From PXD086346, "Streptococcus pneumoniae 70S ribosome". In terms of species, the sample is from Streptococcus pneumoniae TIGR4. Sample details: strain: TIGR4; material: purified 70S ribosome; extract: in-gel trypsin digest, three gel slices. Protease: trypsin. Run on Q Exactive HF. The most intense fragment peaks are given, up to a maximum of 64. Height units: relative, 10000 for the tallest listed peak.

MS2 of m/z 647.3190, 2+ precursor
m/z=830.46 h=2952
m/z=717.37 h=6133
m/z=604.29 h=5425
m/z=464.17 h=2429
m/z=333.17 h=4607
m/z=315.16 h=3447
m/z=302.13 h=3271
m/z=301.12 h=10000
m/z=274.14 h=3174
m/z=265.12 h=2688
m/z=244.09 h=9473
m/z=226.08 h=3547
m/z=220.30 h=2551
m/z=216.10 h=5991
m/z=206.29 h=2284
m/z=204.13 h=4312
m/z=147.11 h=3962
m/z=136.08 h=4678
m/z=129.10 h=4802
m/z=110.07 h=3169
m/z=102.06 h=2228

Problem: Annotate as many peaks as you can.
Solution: 102.06 = imm. E; 129.10 = y1-H2O; 136.08 = imm. Y; 147.11 = y1; 204.13 = y2; 216.10 = a2; 226.08 = b2-H2O; 244.09 = b2; 301.12 = b3; 315.16 = y3-H2O; 333.17 = y3; 464.17 = b4; 604.29 = y6; 717.37 = y7; 830.46 = y8

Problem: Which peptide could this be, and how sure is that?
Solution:
- NEGYIIGDVEGK (very high, 99%)

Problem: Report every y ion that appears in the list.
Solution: y1, y2, y3, y6, y7 and y8.

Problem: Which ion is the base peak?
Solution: m/z 301.12, ion b3, the first 3 residues (NEG), charge 1+.

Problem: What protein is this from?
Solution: Putative ribose-phosphate pyrophosphokinase 2 (prs2, P65241), residues 205 to 216.

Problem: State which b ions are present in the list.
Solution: b2, b3 and b4.